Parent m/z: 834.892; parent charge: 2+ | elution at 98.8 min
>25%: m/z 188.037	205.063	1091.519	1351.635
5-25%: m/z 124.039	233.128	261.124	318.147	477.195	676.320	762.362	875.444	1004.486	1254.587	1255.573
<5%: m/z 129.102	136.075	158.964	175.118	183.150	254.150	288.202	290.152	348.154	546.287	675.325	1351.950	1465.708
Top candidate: GM[Oxidation]IPYSEISEEEIR
Confidence: 0.99
Mods: oxidation on M2 | Formula: C71H113N17O27S | Explained intensity: 79% | Backbone bonds with an ion: 11 of 13 | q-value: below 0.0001 | Measured neutral mass: 1667.769 Da
Fragment matches:
  1351.64 y11
  205.06 b2
  1091.52 y9
  762.36 y6
  875.44 y7
  1254.59 y10
  676.32 y11^2+
  261.12 int. M[Oxidation]I
  1004.49 y8
  477.20 int. PYSE
  318.15 b3
  175.12 y1
  288.20 y2
  290.15 a3
  136.08 Y immonium
  348.15 int. PYS
  675.33 y5
  546.29 y4
  254.15 b3-CH4SO

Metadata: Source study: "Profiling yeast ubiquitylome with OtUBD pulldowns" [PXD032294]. The sample originates from Saccharomyces cerevisiae. Sample conditions: material: whole cell lysate, affinity pulldown eluate; medium: YPD; time: mid-exponential phase. Enzymatic digestion was performed using trypsin. Spectra were acquired on Q Exactive.